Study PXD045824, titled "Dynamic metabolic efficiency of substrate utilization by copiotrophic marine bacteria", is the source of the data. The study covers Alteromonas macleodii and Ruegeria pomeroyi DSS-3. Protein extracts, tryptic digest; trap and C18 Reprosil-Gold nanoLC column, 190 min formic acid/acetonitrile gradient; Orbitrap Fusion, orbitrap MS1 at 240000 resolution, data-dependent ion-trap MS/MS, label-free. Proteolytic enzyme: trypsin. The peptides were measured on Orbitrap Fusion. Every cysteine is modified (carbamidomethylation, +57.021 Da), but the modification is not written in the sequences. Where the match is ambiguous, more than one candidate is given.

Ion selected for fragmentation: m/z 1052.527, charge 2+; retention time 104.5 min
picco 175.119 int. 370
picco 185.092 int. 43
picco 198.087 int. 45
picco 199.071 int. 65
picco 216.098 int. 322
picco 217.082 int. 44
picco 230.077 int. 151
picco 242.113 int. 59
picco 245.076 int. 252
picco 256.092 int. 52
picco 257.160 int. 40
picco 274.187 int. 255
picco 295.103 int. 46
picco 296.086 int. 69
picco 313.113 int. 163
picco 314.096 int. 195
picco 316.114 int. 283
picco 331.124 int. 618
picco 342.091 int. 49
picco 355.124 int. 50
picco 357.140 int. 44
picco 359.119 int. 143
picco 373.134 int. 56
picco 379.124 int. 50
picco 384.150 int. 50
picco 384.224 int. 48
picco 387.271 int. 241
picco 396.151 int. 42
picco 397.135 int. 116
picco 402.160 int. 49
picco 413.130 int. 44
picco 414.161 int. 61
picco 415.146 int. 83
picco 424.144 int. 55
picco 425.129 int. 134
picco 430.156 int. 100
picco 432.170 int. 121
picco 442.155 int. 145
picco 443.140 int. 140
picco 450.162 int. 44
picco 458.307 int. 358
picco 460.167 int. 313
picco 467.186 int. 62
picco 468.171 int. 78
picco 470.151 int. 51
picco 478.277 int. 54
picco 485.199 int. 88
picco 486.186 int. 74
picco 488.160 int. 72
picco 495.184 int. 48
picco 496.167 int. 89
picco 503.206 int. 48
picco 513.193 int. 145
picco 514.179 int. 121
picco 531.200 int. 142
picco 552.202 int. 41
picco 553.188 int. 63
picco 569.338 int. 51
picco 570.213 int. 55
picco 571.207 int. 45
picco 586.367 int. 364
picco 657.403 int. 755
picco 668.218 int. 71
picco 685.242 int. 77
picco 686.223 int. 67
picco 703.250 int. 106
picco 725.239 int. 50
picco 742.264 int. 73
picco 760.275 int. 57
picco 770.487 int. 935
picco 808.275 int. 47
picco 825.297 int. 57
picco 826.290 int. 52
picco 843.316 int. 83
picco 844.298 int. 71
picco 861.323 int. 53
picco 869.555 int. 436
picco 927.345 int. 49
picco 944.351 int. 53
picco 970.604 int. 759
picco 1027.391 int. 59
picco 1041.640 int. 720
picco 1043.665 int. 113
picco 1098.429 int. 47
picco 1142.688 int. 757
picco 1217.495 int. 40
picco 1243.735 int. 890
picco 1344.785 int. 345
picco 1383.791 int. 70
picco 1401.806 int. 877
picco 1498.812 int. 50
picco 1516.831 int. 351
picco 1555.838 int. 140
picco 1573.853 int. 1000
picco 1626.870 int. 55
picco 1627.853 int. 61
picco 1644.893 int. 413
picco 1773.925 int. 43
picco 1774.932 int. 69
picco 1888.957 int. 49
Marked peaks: y16 = 1573.85, y7 = 770.49, y12 = 1243.74, y14 = 1401.81, y9 = 970.60, y11 = 1142.69, y6 = 657.40, y10 = 1041.64, b3 = 331.12, y8 = 869.56, y17 = 1644.89, y1 = 175.12, y5 = 586.37, y4 = 458.31, y15 = 1516.83, y13 = 1344.79, b2 = 216.10, b4 = 460.17, int DEA = 316.11, y2 = 274.19, int DE = 245.08, y3 = 387.27, b3-NH3 = 314.10, b3-H2O = 313.11, int ND = 230.08, b4-H2O = 442.16, b5-H2O = 513.19, int NDE = 359.12, b5 = 531.20, b4-NH3 = 443.14, y16-H2O = 1555.84, a4 = 432.17, b5-NH3 = 514.18, b7 = 703.25, int NDEA = 430.16, b9-H2O = 843.32, b7-H2O = 685.24, b8-H2O = 742.26, b9-NH3 = 844.30, y14-H2O = 1383.79, y18 13C = 1774.93, b7-NH3 = 686.22, b2-NH3 = 199.07, y17-NH3 = 1627.85, b8 = 760.28, int DEAG = 373.13, y17-H2O = 1626.87, b6-H2O = 570.21, b10-H2O = 944.35, b9 = 861.32, y5-NH3 = 569.34, y15-H2O = 1498.81, y19 = 1888.96, int LAQA = 384.22, a5 = 503.21, b2-H2O = 198.09, int DE-CO = 217.08, y18 = 1773.93, y2-NH3 = 257.16, b13-H2O = 1217.50
Matches:
- TNDEAGDGTTTATVLAQAIVR - 99%
Monoisotopic mass: 2103.0444 Da
Explained intensity: 86%
Bond coverage: 19 of 20
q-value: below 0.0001
Source protein: Chaperonin GroEL (groEL, Q5LV15)
Residues: 81-101
Protein's organism: Ruegeria pomeroyi
Measured neutral mass: 2103.039 Da
Order not fixed by the main ion series: T1-N2